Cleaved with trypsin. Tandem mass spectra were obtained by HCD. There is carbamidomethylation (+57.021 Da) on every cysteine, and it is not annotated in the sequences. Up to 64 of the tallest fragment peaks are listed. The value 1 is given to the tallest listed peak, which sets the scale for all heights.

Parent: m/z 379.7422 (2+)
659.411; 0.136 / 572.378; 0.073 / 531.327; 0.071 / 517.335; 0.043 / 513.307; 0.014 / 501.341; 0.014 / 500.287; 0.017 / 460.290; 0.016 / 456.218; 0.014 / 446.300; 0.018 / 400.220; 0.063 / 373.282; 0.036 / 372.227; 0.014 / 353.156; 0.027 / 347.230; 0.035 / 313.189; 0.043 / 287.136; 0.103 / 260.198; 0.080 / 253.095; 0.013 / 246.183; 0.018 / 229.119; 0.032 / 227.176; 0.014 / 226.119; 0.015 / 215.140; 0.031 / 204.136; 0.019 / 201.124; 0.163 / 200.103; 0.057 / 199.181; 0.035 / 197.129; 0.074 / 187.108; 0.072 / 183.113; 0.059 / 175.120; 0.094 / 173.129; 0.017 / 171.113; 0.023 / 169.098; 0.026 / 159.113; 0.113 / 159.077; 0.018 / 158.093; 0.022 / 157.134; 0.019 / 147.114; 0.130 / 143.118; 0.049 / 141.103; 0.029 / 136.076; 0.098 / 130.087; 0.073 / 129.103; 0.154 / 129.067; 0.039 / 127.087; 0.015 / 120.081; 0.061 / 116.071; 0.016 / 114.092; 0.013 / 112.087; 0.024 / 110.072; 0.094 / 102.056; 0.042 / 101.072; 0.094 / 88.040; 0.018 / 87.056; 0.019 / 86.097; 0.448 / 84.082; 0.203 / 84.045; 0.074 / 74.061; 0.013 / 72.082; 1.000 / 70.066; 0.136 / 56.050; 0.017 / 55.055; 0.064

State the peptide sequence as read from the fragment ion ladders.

The 2+ precursor ion, m/z 379.7422, has neutral mass 757.470 Da.

y series | from C-terminus | start H2O + H+ (19.018):
y1 147.114: +128.096 = K
y2 260.198: +113.084 = L/I
y3 373.282: +113.084 = L/I
y4 501.341: +128.059 = Q
y5 572.378: +71.037 = A
y6 659.411: +87.033 = S
From the final y ion to the whole peptide (MH+): 99.07 = V

The matched sequence, VSAQILK, has a theoretical mass of 757.470 Da. Note that the steps do not separate L from I.

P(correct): 99%
Marked peaks: [(72.082, "immonium V"), (84.045, "immonium Q-NH3"), (84.082, "immonium K-NH3"), (86.097, "immonium L/I"), (101.072, "immonium Q"), (129.103, "y1-H2O"), (130.087, "y1-NH3"), (147.114, "y1"), (159.077, "SA internal"), (159.113, "a2"), (169.098, "b2-H2O"), (187.108, "b2"), (199.181, "IL-CO internal"), (200.103, "AQ internal"), (227.176, "IL internal"), (260.198, "y2"), (287.136, "SAQ internal"), (313.189, "AQI internal"), (373.282, "y3"), (400.220, "SAQI internal"), (501.341, "y4"), (572.378, "y5"), (659.411, "y6")]